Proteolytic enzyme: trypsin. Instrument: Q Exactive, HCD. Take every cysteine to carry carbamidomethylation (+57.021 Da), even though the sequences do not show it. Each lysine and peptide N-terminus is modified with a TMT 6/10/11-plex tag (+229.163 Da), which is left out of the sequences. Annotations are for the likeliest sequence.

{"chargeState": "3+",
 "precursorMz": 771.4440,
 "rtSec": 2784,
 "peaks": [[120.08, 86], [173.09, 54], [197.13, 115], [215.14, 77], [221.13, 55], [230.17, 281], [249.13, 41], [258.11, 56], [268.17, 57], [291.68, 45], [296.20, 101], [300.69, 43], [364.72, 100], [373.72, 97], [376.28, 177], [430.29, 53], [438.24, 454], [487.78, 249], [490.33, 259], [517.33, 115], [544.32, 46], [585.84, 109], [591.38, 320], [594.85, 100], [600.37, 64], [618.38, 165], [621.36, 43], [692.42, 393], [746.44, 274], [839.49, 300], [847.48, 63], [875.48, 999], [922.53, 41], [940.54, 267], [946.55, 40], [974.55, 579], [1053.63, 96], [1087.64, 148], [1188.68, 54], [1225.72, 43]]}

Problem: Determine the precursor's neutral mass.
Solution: 2311.310 Da, the result of (m/z minus 1.00728) times 3.

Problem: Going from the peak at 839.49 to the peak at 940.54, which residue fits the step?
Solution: The distance between the peaks is 101.05, which fits the residue mass of threonine (T), 101.05.

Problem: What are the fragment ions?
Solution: 120.08 = imm F | 173.09 = internal TA | 197.13 = internal IT-H2O | 215.14 = internal IT | 221.13 = internal TF-CO | 230.17 = tag ion | 249.13 = internal TF | 258.11 = internal QE | 376.28 = y_1 | 430.29 = b_2 | 490.33 = y_2 | 517.33 = b_3 | 591.38 = y_3 | 600.37 = b_4-H2O | 618.38 = b_4 | 692.42 = y_4 | 746.44 = b_5 | 839.49 = y_5 | 847.48 = a_6 | 875.48 = b_6 | 922.53 = y_6-H2O | 940.54 = y_6 | 946.55 = a_7 | 974.55 = b_7 | 1053.63 = y_7 | 1087.64 = b_8 | 1188.68 = b_9 | 1225.72 = y_9

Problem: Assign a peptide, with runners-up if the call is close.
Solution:
  SLSTQEVITALTFTTNK (0.90)

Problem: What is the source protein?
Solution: Jacalin-related lectin 34 (JAL34, O04310), residues 67 to 83; number of other genes with the same peptide: 4.

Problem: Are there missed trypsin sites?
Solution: None were missed.

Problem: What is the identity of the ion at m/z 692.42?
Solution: You are looking at y_4 at m/z 692.42, which corresponds to the last 4 residues (TTNK), charge 1+.